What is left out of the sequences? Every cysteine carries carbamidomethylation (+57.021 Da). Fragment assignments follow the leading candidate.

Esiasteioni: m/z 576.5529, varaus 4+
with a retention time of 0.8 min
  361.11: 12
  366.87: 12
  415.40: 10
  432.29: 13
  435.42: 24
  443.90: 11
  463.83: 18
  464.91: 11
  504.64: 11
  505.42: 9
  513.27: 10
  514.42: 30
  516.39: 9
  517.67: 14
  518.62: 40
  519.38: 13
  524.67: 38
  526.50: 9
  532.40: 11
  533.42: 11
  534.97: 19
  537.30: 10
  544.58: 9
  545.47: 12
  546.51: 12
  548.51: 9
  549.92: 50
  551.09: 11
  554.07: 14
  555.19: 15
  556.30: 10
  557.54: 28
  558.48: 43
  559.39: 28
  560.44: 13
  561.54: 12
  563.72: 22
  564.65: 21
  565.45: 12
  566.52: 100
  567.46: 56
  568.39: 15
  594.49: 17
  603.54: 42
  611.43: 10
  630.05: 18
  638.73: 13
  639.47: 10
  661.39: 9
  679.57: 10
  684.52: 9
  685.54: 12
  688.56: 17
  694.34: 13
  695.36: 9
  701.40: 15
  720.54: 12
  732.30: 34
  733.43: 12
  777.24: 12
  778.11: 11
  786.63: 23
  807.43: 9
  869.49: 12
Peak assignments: 701.40 is y6, 869.49 is y8 +PA, 603.54 is y12^2, 688.56 is y14^2 +VA, 786.63 is y16^2 +PV, 661.39 is b6, 732.30 is b7 +A, 514.42 is b10^2 +PVV, 549.92 is b11^2 +A, 733.43 is b7+i
Leading candidate: FGQQEAAPVVAPAPAPAPEVQTK
Chance of being right: 90%
PTMs: none | Formula: C104H163N27O32 | Calculated mass: 2302.1957 Da | Error: -5.7 ppm | Explained intensity: 21% | Bonds covered: 7 of 22 | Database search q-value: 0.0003 | Observed mass: 2302.182 Da | Order taken from the database: F1-A6, P8-V9, P12-A15, P16-A17, P18-K23

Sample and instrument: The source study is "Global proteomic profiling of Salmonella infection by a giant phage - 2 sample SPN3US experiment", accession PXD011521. Cells pelleted and boiled in SDS buffer; SDS-PAGE with six gel slices per lane; TCEP reduction, iodoacetamide alkylation, trypsin digestion; label-free HPLC-ESI-MS/MS on an LTQ Orbitrap Velos Pro. The protease here was trypsin. The instrument was LTQ Orbitrap Velos. Fragment tolerance: 0.5 m/z.